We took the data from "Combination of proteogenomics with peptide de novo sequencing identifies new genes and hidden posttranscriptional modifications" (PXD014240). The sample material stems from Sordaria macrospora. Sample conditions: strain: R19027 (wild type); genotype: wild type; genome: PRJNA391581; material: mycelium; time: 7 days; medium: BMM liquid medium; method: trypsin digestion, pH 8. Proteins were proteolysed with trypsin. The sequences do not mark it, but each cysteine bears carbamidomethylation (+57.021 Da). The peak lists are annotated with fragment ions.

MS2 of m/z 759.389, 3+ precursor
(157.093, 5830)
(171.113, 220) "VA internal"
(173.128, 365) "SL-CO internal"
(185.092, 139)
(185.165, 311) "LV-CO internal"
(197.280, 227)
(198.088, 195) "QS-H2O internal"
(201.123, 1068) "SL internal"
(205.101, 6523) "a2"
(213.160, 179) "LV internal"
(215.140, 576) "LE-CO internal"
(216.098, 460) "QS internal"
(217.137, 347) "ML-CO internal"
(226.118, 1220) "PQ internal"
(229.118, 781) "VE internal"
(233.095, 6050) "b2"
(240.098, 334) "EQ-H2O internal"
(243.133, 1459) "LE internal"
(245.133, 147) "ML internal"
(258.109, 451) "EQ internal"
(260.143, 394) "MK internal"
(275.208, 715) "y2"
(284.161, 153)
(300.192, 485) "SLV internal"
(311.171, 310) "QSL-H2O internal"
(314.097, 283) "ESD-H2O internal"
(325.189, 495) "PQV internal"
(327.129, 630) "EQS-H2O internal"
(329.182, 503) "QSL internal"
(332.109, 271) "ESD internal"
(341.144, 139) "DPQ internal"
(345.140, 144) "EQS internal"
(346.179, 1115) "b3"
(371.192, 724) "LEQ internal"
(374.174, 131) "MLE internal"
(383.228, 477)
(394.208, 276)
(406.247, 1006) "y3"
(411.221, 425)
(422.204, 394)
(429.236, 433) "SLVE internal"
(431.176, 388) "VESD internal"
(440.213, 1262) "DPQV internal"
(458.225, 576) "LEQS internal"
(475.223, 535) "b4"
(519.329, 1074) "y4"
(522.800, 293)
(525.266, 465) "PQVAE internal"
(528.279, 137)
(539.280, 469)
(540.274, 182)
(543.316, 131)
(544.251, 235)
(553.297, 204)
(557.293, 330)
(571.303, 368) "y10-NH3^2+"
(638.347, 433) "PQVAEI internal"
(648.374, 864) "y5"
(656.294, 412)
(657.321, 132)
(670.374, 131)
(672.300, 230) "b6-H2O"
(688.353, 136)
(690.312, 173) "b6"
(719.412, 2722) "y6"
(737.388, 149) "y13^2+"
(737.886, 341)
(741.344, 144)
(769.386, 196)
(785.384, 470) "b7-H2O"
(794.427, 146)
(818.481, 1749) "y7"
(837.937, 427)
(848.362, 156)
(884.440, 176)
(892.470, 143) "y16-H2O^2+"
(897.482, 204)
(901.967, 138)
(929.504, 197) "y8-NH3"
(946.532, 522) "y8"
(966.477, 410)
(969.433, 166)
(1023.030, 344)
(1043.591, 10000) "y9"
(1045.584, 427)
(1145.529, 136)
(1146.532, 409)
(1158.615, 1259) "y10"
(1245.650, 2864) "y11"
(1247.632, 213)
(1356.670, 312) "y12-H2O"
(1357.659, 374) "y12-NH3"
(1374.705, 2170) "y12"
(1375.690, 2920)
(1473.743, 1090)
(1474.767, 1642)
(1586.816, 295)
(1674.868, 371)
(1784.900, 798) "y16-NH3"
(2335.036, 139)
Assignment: TMLEQSLVESDPQVAEIMKK
Assignment confidence: 0.99
Other possibilities: nothing close
PTMs: none
Monoisotopic mass: 2275.1440 Da
Backbone bonds with an ion: 16 of 19
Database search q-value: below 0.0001
Protein match: Serine hydroxymethyltransferase (SMACR_03713, A0A8S9A4H1)
Location: 92-111
Order taken from the database: T1-M2, Q5-S6